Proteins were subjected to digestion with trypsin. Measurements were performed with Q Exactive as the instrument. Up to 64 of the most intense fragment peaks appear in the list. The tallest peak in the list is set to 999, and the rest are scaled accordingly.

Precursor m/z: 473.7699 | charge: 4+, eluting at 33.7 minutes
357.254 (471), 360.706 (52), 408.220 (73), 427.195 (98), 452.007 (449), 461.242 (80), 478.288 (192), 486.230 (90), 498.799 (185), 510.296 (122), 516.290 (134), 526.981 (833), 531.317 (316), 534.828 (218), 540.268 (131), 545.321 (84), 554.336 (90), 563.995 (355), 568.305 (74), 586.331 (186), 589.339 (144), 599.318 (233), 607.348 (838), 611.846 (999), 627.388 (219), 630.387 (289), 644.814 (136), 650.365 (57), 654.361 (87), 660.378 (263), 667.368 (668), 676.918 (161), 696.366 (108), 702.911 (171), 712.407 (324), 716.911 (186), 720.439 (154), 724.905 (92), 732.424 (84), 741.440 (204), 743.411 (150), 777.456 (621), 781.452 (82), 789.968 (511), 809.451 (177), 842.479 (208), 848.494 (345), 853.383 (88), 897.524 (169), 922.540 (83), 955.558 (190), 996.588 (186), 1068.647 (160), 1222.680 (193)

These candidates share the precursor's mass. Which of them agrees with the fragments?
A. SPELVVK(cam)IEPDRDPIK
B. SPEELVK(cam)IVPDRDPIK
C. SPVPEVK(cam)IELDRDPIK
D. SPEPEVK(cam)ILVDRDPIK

Option D: SPEPEVK(cam)ILVDRDPIK. Matched b and y ions per candidate: 4 for A, 4 for B, 2 for C and 12 for D.

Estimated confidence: very likely
Explained peaks:
y3: 357.254
y8^2: 478.288
VDRD internal: 486.230
y13^3: 526.981
y9^2: 534.828
y10^2: 627.388
y11^2: 676.918
y12^2: 741.440
y6: 743.411
y13-NH3^2: 781.452
y13^2: 789.968
y7: 842.479
y8: 955.558
y9: 1068.647